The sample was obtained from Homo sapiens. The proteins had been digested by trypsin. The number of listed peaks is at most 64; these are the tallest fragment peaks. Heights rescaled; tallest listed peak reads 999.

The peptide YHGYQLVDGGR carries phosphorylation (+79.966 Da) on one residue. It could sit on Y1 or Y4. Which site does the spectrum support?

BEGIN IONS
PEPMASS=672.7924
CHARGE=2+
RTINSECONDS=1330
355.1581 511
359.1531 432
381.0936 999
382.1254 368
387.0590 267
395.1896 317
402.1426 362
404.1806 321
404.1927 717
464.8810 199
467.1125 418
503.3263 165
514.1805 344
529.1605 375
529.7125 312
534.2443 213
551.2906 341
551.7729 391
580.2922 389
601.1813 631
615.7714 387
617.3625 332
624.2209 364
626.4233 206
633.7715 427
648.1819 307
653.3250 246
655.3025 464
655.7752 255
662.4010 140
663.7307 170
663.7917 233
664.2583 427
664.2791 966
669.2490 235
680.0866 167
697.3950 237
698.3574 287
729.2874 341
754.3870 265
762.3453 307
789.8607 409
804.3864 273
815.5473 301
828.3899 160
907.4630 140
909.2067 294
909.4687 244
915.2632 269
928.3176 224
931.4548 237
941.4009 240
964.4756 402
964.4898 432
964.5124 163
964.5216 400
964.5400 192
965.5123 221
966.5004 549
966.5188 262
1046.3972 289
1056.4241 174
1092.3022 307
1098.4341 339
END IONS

Ion(s) b(2)+ at 381.0936, y(8)+ at 907.4630 and y(9)+ at 964.4898: match for Y1, no match for Y4. Localized to Y1: Y(ph)HGYQLVDGGR.

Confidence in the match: 99%
Fragment annotation:
y(4)+ 404.1927
y(8)+ 907.4630
y(9)+ 964.4898
b(2)+ 381.0936
b(4)+ 601.1813
b(7)+ 941.4009
b(8)+ 1056.4241
prec-H2O++ 663.7917
prec-NH3++ 664.2791